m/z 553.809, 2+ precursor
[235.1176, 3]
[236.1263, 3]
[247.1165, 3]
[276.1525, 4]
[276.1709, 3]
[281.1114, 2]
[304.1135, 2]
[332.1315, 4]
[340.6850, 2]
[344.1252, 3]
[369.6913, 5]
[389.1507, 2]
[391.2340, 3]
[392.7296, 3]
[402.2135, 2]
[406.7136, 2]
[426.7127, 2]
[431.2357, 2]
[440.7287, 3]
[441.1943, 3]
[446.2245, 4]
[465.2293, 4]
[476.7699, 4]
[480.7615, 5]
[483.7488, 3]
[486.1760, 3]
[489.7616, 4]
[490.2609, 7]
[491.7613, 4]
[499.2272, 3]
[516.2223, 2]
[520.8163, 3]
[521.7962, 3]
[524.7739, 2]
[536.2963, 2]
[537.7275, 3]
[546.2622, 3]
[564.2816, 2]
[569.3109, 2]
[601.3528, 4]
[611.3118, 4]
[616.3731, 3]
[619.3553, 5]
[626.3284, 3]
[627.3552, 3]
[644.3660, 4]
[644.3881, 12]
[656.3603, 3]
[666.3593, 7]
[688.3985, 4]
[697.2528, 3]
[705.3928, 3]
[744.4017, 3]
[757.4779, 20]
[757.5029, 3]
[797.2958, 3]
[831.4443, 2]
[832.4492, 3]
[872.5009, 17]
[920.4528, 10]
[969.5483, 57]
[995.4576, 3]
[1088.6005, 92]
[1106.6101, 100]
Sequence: HPDLPRPFK (very high)
PTMs: none | Chemical formula: C52H79N15O12 | Theoretical neutral mass: 1105.6033 Da | Share of listed intensity explained: 47% | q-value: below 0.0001 | Precursor neutral mass: 1105.603 Da
Matched peaks: y3 = 391.2340, y5 = 644.3881, y6 = 757.4779, y7 = 872.5009, y8 = 969.5483, b2 = 235.1176, b8++ = 480.7615, y2-H2O = 276.1709, y5-NH3 = 627.3552, y8-NH3++ = 476.7699, b3-H2O = 332.1315, parent = 1106.6101

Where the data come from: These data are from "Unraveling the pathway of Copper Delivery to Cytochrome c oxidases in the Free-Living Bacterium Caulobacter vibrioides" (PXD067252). Source organism: Caulobacter vibrioides NA1000. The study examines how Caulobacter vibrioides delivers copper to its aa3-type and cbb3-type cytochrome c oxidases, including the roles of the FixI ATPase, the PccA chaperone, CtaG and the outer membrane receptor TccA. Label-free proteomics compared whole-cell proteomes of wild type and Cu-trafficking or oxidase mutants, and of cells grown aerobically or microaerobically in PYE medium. Sample details: strain: NA1000; material: whole cells. Protein digestion was performed with trypsin. The instrument used was timsTOF Pro.